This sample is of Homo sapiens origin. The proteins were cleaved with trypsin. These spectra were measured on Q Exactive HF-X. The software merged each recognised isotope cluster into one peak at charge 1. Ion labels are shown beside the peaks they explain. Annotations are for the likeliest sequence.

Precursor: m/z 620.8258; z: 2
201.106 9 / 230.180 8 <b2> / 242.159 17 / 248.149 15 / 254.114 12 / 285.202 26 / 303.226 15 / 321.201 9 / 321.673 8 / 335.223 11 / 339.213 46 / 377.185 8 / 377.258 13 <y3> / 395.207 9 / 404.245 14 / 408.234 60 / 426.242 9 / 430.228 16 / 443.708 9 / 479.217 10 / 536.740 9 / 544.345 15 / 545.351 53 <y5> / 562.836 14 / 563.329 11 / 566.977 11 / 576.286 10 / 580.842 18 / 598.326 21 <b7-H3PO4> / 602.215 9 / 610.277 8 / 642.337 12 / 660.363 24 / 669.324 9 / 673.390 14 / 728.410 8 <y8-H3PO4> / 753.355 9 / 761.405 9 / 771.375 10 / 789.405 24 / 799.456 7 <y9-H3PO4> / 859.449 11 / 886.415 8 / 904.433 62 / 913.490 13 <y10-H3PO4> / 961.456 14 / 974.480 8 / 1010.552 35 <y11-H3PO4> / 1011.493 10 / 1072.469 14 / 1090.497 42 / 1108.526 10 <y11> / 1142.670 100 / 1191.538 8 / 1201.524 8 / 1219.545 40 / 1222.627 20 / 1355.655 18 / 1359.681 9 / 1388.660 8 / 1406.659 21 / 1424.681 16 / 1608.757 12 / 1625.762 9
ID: K[Label:2H(4)]PNAGGS[Phospho]PAPVR[Label:13C(6)]
Estimated confidence: confident
Formula: C43[13C]6H80[2H]4N17O18P; Calculated mass: 1239.6370 Da; Error: +0.0 ppm; Backbone bonds with an ion: 4 of 11; Species: Homo sapiens; Measured neutral mass: 1239.637 Da